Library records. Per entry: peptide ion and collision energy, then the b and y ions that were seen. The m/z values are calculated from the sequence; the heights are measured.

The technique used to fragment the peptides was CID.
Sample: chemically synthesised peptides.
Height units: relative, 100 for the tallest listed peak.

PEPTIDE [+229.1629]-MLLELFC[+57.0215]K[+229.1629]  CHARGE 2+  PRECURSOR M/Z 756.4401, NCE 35
> 361.211 48 b1
> 376.276 25 y1
> 474.295 57 b2
> 519.796 2 y6 2+
> 536.306 58 y2
> 587.379 59 b3
> 683.375 75 y3
> 716.421 100 b4
> 796.459 77 y4
> 829.505 65 b5
> 925.501 75 y5
> 976.574 37 b6
> 1038.586 67 y6
> 1136.604 9 b7
> 1151.670 46 y7

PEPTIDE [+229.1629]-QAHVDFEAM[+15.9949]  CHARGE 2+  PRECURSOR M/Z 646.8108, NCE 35
> 237.090 7 y2
> 333.200 2 b4 2+
> 358.229 2 b1
> 366.133 1 y3
> 390.714 11 b5 2+
> 429.266 3 b2
> 464.248 12 b6 2+
> 513.201 6 y4
> 528.769 63 b7 2+
> 564.288 100 b8 2+
> 566.325 12 b3
> 628.228 5 y5
> 665.393 15 b4
> 727.297 2 y6
> 780.420 16 b5
> 864.356 2 y7
> 927.489 12 b6
> 935.393 1 y8
> 1056.531 20 b7
> 1127.568 8 b8

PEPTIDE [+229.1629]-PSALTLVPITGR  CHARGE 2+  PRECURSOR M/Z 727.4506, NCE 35
> 333.188 3 y3
> 414.255 15 b2
> 446.272 1 y4
> 485.292 30 b3
> 543.325 55 y5
> 598.376 29 b4
> 642.393 23 y6
> 699.424 33 b5
> 755.477 21 y7
> 812.508 52 b6
> 856.525 43 y8
> 911.576 100 b7
> 969.609 37 y9
> 1008.629 1 b8
> 1040.646 18 y10
> 1121.713 6 b9
> 1127.678 12 y11
> 1222.761 1 b10
> 1279.782 6 b11

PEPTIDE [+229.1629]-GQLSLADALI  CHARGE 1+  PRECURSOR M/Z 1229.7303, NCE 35
> 415.250 5 b2
> 528.334 7 b3
> 615.371 13 y6
> 728.450 18 b5
> 799.488 20 b6
> 914.514 100 b7
> 985.552 65 b8
> 1098.636 86 b9

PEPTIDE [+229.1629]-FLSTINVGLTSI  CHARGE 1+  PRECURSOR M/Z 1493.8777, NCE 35
> 490.287 6 y5
> 577.355 8 b3
> 589.356 1 y6
> 678.402 19 b4
> 703.398 11 y7
> 791.486 37 b5
> 816.483 3 y8
> 905.529 62 b6
> 917.530 1 y9
> 1004.562 86 y10
> 1061.619 34 b8
> 1117.646 13 y11
> 1174.703 55 b9
> 1275.751 50 b10
> 1362.783 100 b11

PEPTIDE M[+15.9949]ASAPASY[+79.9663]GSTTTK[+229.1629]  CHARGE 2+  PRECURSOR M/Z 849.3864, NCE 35
> 306.112 2 b3
> 376.276 9 y1
> 377.149 11 b4
> 474.202 1 b5
> 477.323 11 y2
> 545.239 3 b6
> 577.271 2 y8 2+
> 578.371 10 y3
> 632.271 2 b7
> 661.316 100 y10 2+
> 679.419 9 y4
> 696.834 34 y11 2+
> 740.350 18 y12 2+
> 766.451 6 y5
> 775.869 3 y13 2+
> 823.472 29 y6
> 875.300 2 b8
> 932.322 1 b9
> 1019.354 1 b10
> 1066.502 5 y7
> 1120.402 1 b11
> 1153.534 10 y8
> 1224.571 3 y9
> 1321.624 22 y10
> 1322.497 67 b13
> 1392.661 2 y11

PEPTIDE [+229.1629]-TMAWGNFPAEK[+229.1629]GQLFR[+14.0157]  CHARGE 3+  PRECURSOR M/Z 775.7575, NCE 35
> 331.218 19 b1
> 336.203 3 y2
> 449.287 5 y3
> 462.258 26 b2
> 496.316 65 y6 2+
> 533.295 48 b3
> 560.837 7 y7 2+
> 577.346 4 y4
> 596.356 6 y8 2+
> 634.367 18 y5
> 644.882 100 y9 2+
> 718.417 24 y10 2+
> 719.375 48 b4
> 803.949 50 y12 2+
> 846.453 28 b11 2+
> 874.963 7 b12 2+
> 890.439 49 b6
> 896.988 59 y13 2+
> 938.993 38 b13 2+
> 991.625 11 y6
> 995.535 43 b14 2+
> 998.027 50 y15 2+
> 1037.508 39 b7
> 1069.069 60 b15 2+
> 1120.668 5 y7
> 1134.560 3 b8
> 1191.705 6 y8
> 1205.598 4 b9
> 1288.757 21 y9
> 1334.640 9 b10
> 1435.826 2 y10
> 1549.869 1 y11
> 1606.890 2 y12

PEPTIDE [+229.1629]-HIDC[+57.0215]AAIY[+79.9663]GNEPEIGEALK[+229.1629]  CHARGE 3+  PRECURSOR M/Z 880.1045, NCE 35
> 298.174 1 b3 2+
> 345.223 2 y4 2+
> 367.229 2 b1
> 373.734 1 y5 2+
> 376.276 42 y1
> 378.189 3 b4 2+
> 413.708 3 b5 2+
> 430.276 3 y6 2+
> 449.226 4 b6 2+
> 480.313 4 b2
> 489.360 20 y2
> 494.797 2 y7 2+
> 543.324 30 y8 2+
> 560.397 22 y3
> 595.340 6 b3
> 607.845 3 y9 2+
> 627.283 19 b8 2+
> 655.794 8 b9 2+
> 664.867 5 y10 2+
> 689.440 10 y4
> 693.377 11 y11 2+
> 712.815 14 b10 2+
> 746.461 62 y5
> 755.371 9 b4
> 777.336 100 b11 2+
> 814.892 22 y12 2+
> 825.863 15 b12 2+
> 826.408 39 b5
> 859.545 74 y6
> 871.434 34 y13 2+
> 890.384 18 b13 2+
> 897.445 15 b6
> 906.953 6 y14 2+
> 942.471 3 y15 2+
> 946.926 53 b14 2+
> 975.437 19 b15 2+
> 988.588 6 y7
> 1010.529 28 b7
> 1022.487 6 y16 2+
> 1039.958 15 b16 2+
> 1075.477 39 b17 2+
> 1080.000 2 y17 2+
> 1085.640 61 y8
> 1132.019 41 b18 2+
> 1136.542 2 y18 2+
> 1214.683 6 y9
> 1253.559 17 b8
> 1310.580 4 b9
> 1328.726 2 y10
> 1385.747 10 y11
> 1424.623 6 b10
> 1553.666 25 b11
> 1628.777 1 y12

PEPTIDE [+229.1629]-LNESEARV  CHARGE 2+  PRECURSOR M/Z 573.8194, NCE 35
> 343.254 7 b1
> 345.224 73 y3
> 345.674 16 y6 2+
> 457.297 9 b2
> 515.280 75 b7 2+
> 561.299 20 y5
> 586.340 20 b3
> 673.372 9 b4
> 690.342 2 y6
> 802.414 100 b5
> 804.385 18 y7
> 873.452 10 b6

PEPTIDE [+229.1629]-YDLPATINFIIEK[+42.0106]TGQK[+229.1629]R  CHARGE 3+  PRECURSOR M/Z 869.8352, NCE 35
> 393.234 7 b1
> 409.756 3 y5 2+
> 494.809 13 y6 2+
> 508.260 77 b2
> 532.377 2 y2
> 615.872 7 y8 2+
> 621.345 32 b3
> 660.435 2 y3
> 672.414 3 y9 2+
> 717.457 10 y4
> 718.397 4 b4
> 789.434 11 b5
> 802.970 7 y11 2+
> 818.505 11 y5
> 859.512 4 y12 2+
> 890.482 10 b6
> 910.036 9 y13 2+
> 945.554 7 y14 2+
> 988.610 11 y6
> 994.081 98 y15 2+
> 1003.566 6 b7
> 1050.623 100 y16 2+
> 1108.136 20 y17 2+
> 1117.609 20 b8
> 1217.193 14 b17 2+
> 1230.737 16 y8
> 1264.677 5 b9
> 1343.821 7 y9
> 1377.762 4 b10
> 1490.846 5 b11
> 1604.932 4 y11
> 1619.888 3 b12

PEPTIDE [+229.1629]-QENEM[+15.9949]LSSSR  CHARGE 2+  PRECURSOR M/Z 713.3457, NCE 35
> 262.151 12 y2
> 349.183 12 y3
> 358.229 45 b1
> 436.215 16 y4
> 470.214 4 y8 2+
> 487.271 91 b2
> 534.735 4 y9 2+
> 549.299 25 y5
> 601.314 27 b3
> 696.334 76 y6
> 730.357 100 b4
> 825.377 19 y7
> 877.392 34 b5
> 939.420 45 y8
> 990.476 30 b6
> 1068.463 36 y9
> 1077.508 22 b7
> 1164.540 7 b8
> 1251.572 16 b9

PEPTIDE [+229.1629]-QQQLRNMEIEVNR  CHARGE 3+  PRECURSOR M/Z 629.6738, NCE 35
> 289.162 2 y2
> 358.229 8 b1
> 388.230 20 y3
> 442.269 16 b5 2+
> 486.287 8 b2
> 499.291 13 b6 2+
> 517.273 10 y4
> 564.811 7 b7 2+
> 580.796 5 y9 2+
> 614.346 26 b3
> 637.338 2 y10 2+
> 685.874 13 b9 2+
> 701.367 3 y11 2+
> 727.430 10 b4
> 750.396 100 b10 2+
> 759.400 14 y6
> 765.396 17 y12 2+
> 799.930 24 b11 2+
> 856.951 57 b12 2+
> 883.531 2 b5
> 890.440 6 y7
> 1004.483 10 y8
> 1257.657 2 b8

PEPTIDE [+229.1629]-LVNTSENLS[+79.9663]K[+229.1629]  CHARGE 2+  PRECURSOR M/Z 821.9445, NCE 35
> 343.254 39 b1
> 376.276 100 y1
> 442.323 44 b2
> 450.225 1 y5 2+
> 543.274 26 y2
> 544.265 10 y7 2+
> 556.366 31 b3
> 650.821 3 y9 2+
> 656.358 9 y3
> 657.413 35 b4
> 744.445 30 b5
> 770.401 23 y4
> 873.488 57 b6
> 899.444 3 y5
> 986.476 17 y6
> 987.531 31 b7
> 1087.523 11 y7
> 1100.615 42 b8
> 1201.566 22 y8
> 1267.613 6 b9
> 1300.635 15 y9

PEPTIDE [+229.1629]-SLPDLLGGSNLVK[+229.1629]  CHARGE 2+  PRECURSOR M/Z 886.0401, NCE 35
> 317.202 18 b1
> 376.276 30 y1
> 430.286 47 b2
> 475.344 16 y2
> 527.339 1 b3
> 588.428 6 y3
> 642.366 85 b4
> 671.401 6 y11 2+
> 702.471 7 y4
> 727.943 6 y12 2+
> 755.450 22 b5
> 789.503 10 y5
> 846.525 16 y6
> 868.534 33 b6
> 903.546 48 y7
> 925.556 12 b7
> 982.577 5 b8
> 1016.630 21 y8
> 1069.609 6 b9
> 1129.714 82 y9
> 1183.652 8 b10
> 1244.741 4 y10
> 1296.736 18 b11
> 1341.794 100 y11
> 1395.804 32 b12
> 1454.878 9 y12